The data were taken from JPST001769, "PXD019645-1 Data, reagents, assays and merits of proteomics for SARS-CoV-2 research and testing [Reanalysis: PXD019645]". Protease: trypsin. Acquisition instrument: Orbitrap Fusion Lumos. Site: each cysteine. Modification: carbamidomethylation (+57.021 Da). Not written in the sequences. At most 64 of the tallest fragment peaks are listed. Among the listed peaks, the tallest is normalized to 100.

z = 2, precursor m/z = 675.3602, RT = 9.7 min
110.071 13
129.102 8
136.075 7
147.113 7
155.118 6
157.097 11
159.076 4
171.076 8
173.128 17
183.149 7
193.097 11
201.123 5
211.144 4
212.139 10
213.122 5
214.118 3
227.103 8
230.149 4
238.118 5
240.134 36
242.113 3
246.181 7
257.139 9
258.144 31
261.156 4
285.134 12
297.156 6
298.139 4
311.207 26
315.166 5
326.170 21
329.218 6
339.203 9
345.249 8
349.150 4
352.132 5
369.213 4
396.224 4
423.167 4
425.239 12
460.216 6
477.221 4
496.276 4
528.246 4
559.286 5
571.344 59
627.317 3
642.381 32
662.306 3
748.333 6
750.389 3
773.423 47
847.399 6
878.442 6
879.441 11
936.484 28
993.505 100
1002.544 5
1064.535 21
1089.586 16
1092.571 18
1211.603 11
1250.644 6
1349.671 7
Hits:
1. VGTVGYMAPEVVK 0.99
Formula: C61H100N14O18S | Calculated mass: 1348.7061 Da | Error: -0.2 ppm | Intensity explained: 66% | Bonds covered: 11 of 12 | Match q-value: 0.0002
Fragment assignments:
129.102  a2
136.075  imm. Y
147.113  y1
157.097  b2
159.076  int(GT)
173.128  int(TV-CO)
201.123  int(TV)
227.103  int(PE)
230.149  a3
240.134  b3-H2O
246.181  y2
258.144  b3
298.139  int(APE)
315.166  int(GTVG)
326.170  int(PEV)
339.203  b4-H2O
345.249  y3
352.132  int(GYM)
396.224  b5-H2O
423.167  int(GYMA)
425.239  int(PEVV)
559.286  b6-H2O
571.344  y5
642.381  y6
773.423  y7
936.484  y8
993.505  y9
1092.571  y10
1250.644  y12